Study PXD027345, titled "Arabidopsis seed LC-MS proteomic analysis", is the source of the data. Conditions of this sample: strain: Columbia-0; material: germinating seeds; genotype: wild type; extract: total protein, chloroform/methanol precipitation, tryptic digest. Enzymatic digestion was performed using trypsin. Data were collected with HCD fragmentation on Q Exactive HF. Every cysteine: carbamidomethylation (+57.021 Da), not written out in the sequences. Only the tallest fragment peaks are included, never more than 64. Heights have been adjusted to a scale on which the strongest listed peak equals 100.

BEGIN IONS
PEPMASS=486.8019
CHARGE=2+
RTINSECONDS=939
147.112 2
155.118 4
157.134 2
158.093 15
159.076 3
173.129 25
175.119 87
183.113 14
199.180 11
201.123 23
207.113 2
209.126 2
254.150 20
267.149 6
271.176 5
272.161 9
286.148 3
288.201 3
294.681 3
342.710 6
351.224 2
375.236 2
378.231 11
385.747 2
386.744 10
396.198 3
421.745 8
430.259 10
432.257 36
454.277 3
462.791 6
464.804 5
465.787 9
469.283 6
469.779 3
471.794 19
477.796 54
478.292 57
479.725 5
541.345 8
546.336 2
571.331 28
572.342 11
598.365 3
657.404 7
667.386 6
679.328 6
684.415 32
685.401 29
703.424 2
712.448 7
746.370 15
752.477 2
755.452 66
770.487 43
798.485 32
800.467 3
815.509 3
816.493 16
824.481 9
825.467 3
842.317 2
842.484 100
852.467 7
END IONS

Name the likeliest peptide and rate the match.
LSALRGSIR, probability 0.99

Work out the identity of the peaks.
| m/z | ion |
|---|---|
| 842.484 | y8-NH3 |
| 175.119 | y1 |
| 755.452 | y7-NH3 |
| 478.292 | p-NH3 2+ |
| 477.796 | p-H2O 2+ |
| 770.487 | a8 |
| 432.257 | y4 |
| 684.415 | y6-NH3 |
| 798.485 | b8 |
| 685.401 | b7 |
| 571.331 | y5-NH3 |
| 173.129 | a2 |
| 201.123 | b2 |
| 254.150 | b3-H2O |
| 158.093 | y1-NH3 |
| 183.113 | b2-H2O |
| 378.231 | y7-NH3 2+ |
| 386.744 | y7 2+ |
| 430.259 | y8 2+ |
| 272.161 | b3 |
| 421.745 | y8-NH3 2+ |
| 541.345 | b5 |
| 657.404 | a7 |
| 667.386 | b7-H2O |
| 342.710 | y6-NH3 2+ |
| 271.176 | b5 2+ |
| 288.201 | y2 |
| 159.076 | internal SA |
| 294.681 | y5 2+ |
| 598.365 | b6 |
| 351.224 | y6 2+ |
| 375.236 | y3 |

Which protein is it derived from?
12S seed storage protein CRA1 (CRA1, P15455), residues 329 to 337; the same sequence is also encoded elsewhere (other genes: 6).

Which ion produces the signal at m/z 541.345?
m/z 541.345: b5, the first 5 residues (LSALR), charge 1+.